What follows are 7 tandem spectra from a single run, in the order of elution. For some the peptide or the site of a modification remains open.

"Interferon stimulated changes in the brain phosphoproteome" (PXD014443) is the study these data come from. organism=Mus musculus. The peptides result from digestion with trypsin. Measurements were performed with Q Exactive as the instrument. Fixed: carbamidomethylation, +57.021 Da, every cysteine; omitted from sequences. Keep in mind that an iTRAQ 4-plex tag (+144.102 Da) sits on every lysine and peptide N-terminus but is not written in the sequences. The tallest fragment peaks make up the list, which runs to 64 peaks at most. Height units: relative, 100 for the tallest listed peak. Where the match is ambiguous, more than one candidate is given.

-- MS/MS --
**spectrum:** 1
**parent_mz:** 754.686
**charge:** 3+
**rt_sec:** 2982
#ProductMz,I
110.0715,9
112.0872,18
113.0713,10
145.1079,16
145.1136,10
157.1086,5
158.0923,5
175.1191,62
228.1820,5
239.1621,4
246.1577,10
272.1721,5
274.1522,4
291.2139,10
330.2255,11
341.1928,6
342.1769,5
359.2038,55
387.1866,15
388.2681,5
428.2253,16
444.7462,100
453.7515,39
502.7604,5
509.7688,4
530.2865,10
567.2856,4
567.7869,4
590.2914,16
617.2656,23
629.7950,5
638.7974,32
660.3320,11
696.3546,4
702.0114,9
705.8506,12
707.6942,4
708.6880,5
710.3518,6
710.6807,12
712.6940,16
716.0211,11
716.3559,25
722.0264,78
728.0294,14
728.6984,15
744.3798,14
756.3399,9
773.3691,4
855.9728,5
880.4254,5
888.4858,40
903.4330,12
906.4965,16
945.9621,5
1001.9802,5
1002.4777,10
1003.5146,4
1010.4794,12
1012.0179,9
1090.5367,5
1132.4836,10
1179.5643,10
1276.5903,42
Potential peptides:
* ENNDRLS[Phospho]TSN[Deamidated]GKMSPSR | moderate, 75%
Annotated peaks:
mz,ion
444.7462,y_7-H2O^2+
722.0264,precursor-H3PO4^3+
175.1191,y_1
359.2038,y_3
888.4858,y_7-H2O
453.7515,y_7^2+
617.2656,b_4
112.0872,immonium R-NH3
906.4965,y_7
145.1079,cleaved tag
428.2253,y_4-H2O
387.1866,b_5^2+
903.4330,b_14-H3PO4^2+
330.2255,int. GK
246.1577,a_1
756.3399,b_5-NH3
341.1928,y_3-H2O
157.1086,y_1-H2O
629.7950,b_10-H3PO4^2+
342.1769,y_3-NH3
158.0923,y_1-NH3
1090.5367,y_9-H2O
945.9621,y_16-H3PO4^2+
274.1522,b_1
696.3546,y_12-H3PO4^2+
1003.5146,y_8-H2O
773.3691,b_5

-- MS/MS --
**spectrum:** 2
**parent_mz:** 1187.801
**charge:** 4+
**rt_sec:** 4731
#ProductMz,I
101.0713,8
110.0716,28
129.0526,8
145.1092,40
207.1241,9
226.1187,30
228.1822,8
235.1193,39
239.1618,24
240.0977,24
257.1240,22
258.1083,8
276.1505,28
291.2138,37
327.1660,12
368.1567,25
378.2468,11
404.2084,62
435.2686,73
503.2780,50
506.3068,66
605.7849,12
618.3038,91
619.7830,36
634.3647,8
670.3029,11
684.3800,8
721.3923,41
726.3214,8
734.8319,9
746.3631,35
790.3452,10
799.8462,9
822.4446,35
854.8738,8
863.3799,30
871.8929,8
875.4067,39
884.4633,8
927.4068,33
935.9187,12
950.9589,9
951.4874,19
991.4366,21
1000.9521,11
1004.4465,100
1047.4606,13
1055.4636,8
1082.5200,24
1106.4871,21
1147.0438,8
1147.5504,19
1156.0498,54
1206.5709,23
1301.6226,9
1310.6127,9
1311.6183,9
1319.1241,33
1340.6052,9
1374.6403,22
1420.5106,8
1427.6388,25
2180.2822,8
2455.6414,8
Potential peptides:
* MQVDQEEPHTEEQQQQPQTPAENKAESEEMETSQAGSK with an M+2 precursor | very strong, 98%
Annotated peaks:
mz,ion
1004.4465,b_7
618.3038,b_4
435.2686,y_3
506.3068,y_4
404.2084,b_2
1156.0498,y_19^2+
503.2780,b_3
721.3923,y_6
145.1092,cleaved tag
875.4067,b_6
235.1193,int. PH
291.2138,y_1
619.7830,b_9^2+
746.3631,b_5
822.4446,y_7
927.4068,b_14^2+
1319.1241,y_22^2+
863.3799,b_13^2+
226.1187,int. QP
276.1505,b_1
110.0716,immonium H
368.1567,int. HTE
1427.6388,y_12
1082.5200,y_9
240.0977,int. QE-H2O
1206.5709,y_20^2+
1374.6403,y_23-NH3^2+
257.1240,int. QQ
991.4366,b_15^2+
1147.5504,y_19-NH3^2+
951.4874,y_8
327.1660,int. PQT
378.2468,y_2
670.3029,b_10^2+
790.3452,b_12-H2O^2+
207.1241,int. PH-CO
734.8319,b_11^2+
1340.6052,y_11
1310.6127,y_22-NH3^2+
1055.4636,b_16^2+
854.8738,b_13-NH3^2+
684.3800,int. PAENK
726.3214,b_11-NH3^2+
1147.0438,y_19-H2O^2+
258.1083,int. QE
634.3647,y_5
101.0713,immonium Q

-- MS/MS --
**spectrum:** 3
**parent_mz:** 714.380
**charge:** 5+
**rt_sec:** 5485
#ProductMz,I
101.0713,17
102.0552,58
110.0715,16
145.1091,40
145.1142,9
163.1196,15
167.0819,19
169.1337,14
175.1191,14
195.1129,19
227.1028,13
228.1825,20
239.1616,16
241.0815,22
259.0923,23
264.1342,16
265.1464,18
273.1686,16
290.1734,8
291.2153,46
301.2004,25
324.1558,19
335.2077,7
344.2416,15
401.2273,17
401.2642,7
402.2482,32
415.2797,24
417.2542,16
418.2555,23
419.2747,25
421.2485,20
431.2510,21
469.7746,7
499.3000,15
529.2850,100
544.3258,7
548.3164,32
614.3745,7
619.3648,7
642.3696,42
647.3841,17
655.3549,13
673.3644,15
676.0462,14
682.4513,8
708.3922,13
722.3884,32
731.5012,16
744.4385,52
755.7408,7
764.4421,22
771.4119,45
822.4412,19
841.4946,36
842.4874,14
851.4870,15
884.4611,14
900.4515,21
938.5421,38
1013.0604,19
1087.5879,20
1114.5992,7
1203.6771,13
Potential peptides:
* QQQLEEEAAKPPEPEKPVS[Phospho]PPPVEQK with an M+2 precursor | very strong, 99%
Annotated peaks:
mz,ion
529.2850,b_3
102.0552,immonium E
744.4385,y_5
291.2153,y_1
771.4119,b_5
642.3696,b_4
145.1091,cleaved tag
938.5421,y_7
841.4946,y_6
402.2482,y_2-NH3
548.3164,y_3
722.3884,b_10^2+
419.2747,y_2
415.2797,int. AAK
259.0923,int. EE
241.0815,int. EE-H2O
900.4515,b_6
421.2485,y_6^2+
1013.0604,y_16-H3PO4^2+
324.1558,int. PPE
195.1129,int. PP
101.0713,immonium Q
401.2273,b_2
647.3841,y_4
273.1686,b_1
499.3000,int. PEK
851.4870,y_13-H3PO4^2+
344.2416,int. AK
227.1028,int. PE
1203.6771,y_10-H3PO4
614.3745,a_4
469.7746,y_7^2+
401.2642,y_2-H2O
755.7408,b_16^3+

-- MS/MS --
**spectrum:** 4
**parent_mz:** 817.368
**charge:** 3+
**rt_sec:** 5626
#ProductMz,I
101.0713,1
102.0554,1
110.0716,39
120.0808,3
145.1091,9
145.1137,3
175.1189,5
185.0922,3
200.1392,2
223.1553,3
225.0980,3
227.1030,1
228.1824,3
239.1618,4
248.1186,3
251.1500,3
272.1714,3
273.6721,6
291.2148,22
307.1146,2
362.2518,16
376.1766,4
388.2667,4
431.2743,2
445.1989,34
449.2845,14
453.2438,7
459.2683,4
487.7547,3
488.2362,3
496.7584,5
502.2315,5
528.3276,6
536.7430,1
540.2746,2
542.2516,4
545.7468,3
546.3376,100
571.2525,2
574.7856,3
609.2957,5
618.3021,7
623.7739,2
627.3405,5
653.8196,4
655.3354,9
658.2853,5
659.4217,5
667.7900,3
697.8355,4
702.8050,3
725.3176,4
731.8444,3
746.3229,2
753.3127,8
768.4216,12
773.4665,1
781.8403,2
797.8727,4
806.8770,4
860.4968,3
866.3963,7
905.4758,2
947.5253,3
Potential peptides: unidentified

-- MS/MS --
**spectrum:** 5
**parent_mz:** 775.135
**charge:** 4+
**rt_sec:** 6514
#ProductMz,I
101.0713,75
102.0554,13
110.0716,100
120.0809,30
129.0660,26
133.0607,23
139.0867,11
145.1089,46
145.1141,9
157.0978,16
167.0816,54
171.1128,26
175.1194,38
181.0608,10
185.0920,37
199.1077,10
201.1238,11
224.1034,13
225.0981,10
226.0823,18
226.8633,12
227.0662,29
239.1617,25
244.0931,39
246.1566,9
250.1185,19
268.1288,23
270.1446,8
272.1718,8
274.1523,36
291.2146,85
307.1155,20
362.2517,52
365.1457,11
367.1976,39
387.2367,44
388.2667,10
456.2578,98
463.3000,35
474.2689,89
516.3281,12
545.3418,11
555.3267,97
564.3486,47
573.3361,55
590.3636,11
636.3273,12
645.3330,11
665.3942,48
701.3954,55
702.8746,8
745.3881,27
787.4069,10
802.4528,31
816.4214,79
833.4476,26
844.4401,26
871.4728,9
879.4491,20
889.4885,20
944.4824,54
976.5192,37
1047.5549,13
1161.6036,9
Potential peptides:
* ELSVQDQPSLS[Phospho]PTSLQNASSHTTTAK with an M+2 precursor | moderate, 75%
* ELSVQDQPS[Phospho]LSPTSLQNASSHTTTAK with an M+2 precursor | very weak, 25%
Annotated peaks (first sequence):
mz,ion
110.0716,immonium H
456.2578,b_3-H2O
555.3267,b_4-H2O
474.2689,b_3
291.2146,y_1
816.4214,b_6
101.0713,immonium Q
573.3361,b_4
701.3954,b_5
944.4824,b_7
167.0816,int. PS-H2O
362.2517,y_2
665.3942,y_5
564.3486,y_4
145.1089,cleaved tag
387.2367,b_2
244.0931,int. QD
976.5192,y_8
185.0920,int. PS
274.1523,b_1
463.3000,y_3
802.4528,y_6
745.3881,y_13^2+
844.4401,y_15^2+
171.1128,int. PT-CO
889.4885,y_7
157.0978,int. PS-CO
102.0554,immonium E
1047.5549,y_9
636.3273,y_11-H2O^2+
201.1238,int. LS
545.3418,a_4
645.3330,y_11^2+
225.0981,int. SH
199.1077,int. PT
787.4069,y_14-NH3^2+
1161.6036,y_10
871.4728,y_7-H2O
246.1566,a_1

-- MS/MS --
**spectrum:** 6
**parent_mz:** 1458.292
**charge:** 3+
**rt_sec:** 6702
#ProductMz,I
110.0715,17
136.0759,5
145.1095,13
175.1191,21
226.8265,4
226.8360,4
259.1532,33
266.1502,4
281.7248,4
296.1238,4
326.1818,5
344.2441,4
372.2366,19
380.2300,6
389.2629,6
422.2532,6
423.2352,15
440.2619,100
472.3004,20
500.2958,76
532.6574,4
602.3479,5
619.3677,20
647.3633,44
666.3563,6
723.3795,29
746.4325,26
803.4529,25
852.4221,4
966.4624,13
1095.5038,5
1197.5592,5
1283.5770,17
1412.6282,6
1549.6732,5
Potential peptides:
* NLQFVGVNGGYES[Phospho]PSEDSSTAENSEHESTENEGPEPPAR with an M+1 precursor | weak, 40%
* NLQFVGVNGGYESPSEDS[Phospho]STAENSEHESTENEGPEPPAR with an M+1 precursor | very weak, 10%
* NLQFVGVNGGYESPS[Phospho]EDSSTAENSEHESTENEGPEPPAR with an M+1 precursor | very weak, 10%
* NLQFVGVNGGYESPSEDSS[Phospho]TAENSEHESTENEGPEPPAR with an M+1 precursor | very weak, 10%
Annotated peaks (first sequence):
mz,ion
440.2619,y_4
500.2958,b_3
647.3633,b_4
259.1532,b_1
723.3795,y_7
746.4325,b_5
803.4529,b_6
175.1191,y_1
619.3677,a_4
472.3004,a_3
372.2366,b_2
110.0715,immonium H
1283.5770,y_12
423.2352,y_4-NH3
145.1095,cleaved tag
966.4624,y_9
666.3563,y_6
1412.6282,y_13
422.2532,y_4-H2O
1095.5038,y_10
326.1818,y_3-NH3
136.0759,immonium Y
266.1502,int. PPA
852.4221,y_8
344.2441,a_2

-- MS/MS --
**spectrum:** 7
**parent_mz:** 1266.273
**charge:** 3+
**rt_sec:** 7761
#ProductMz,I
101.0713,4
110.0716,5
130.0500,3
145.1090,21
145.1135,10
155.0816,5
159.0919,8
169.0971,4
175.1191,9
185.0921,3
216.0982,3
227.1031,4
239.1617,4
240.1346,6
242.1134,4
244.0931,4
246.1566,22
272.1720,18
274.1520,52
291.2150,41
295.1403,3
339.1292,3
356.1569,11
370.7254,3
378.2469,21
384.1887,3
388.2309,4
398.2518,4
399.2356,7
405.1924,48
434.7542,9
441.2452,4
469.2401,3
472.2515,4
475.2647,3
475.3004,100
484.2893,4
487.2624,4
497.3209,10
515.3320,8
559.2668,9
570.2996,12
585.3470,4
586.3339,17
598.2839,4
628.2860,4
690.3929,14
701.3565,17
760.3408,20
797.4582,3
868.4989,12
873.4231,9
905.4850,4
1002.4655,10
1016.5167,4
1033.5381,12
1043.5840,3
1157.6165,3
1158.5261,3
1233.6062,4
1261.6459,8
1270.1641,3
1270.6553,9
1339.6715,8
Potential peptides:
* EMPGSNIESS[Phospho]PEVEERPAVLSALDQSQSQPSK with an M+2 precursor | weak, 55%
* EMPGSNIESSPEVEERPAVLS[Phospho]ALDQSQSQPSK with an M+2 precursor | very weak, 20%
* EMPGSNIES[Phospho]SPEVEERPAVLSALDQSQSQPSK with an M+2 precursor | very weak, 15%
Annotated peaks (first sequence):
mz,ion
475.3004,y_3
274.1520,b_1
405.1924,b_2
291.2150,y_1
246.1566,a_1
145.1090,cleaved tag
378.2469,y_2
760.3408,b_6
701.3565,y_12-H2O^2+
586.3339,y_4-NH3
690.3929,y_5
1033.5381,y_8
356.1569,int. PGSN
1002.4655,b_8
559.2668,b_4
873.4231,b_7
1270.6553,y_22^2+ isotope
1261.6459,y_10
155.0816,int. PG
227.1031,int. PE
905.4850,y_7
242.1134,int. PGS
585.3470,y_4-H2O
169.0971,int. PA
1016.5167,y_8-NH3
101.0713,immonium Q
598.2839,int. PGSNIE
244.0931,int. DQ
628.2860,b_5-H2O
1158.5261,b_10-H3PO4
469.2401,int. PGSNI
1270.1641,y_22^2+
185.0921,int. PS
216.0982,int. QS